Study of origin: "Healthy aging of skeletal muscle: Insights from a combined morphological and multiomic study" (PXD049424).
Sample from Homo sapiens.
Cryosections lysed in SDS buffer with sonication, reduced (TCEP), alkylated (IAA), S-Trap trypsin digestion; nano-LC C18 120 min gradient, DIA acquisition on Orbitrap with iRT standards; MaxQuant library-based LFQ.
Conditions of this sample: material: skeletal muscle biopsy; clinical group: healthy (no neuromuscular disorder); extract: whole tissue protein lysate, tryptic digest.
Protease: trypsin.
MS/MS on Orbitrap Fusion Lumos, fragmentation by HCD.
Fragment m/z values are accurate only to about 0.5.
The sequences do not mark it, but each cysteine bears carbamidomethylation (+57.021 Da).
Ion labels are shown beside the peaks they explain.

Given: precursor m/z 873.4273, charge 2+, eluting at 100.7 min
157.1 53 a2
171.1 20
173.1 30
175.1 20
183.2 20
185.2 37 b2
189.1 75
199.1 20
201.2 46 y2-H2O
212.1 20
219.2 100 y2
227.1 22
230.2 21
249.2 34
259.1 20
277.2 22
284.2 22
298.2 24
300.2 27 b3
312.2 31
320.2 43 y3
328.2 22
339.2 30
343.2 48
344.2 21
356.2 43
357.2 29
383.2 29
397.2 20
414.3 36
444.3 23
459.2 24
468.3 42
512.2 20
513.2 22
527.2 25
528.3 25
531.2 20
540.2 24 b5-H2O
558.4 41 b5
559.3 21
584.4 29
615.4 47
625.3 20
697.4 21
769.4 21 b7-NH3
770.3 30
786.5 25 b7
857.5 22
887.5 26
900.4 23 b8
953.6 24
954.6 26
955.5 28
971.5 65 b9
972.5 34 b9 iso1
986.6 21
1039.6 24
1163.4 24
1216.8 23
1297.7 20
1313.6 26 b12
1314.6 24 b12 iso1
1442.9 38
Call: AIS(fo)EELDNALNDITSL
Conf.: 75%
Alternatives: (fo)-AISEELDNALNDITSL (prob. 15%)
Protein: Tropomyosin beta chain (TPM2, P07951)
Protein positions: 269-284
Protein's organism: Homo sapiens
Precursor neutral mass: 1744.840 Da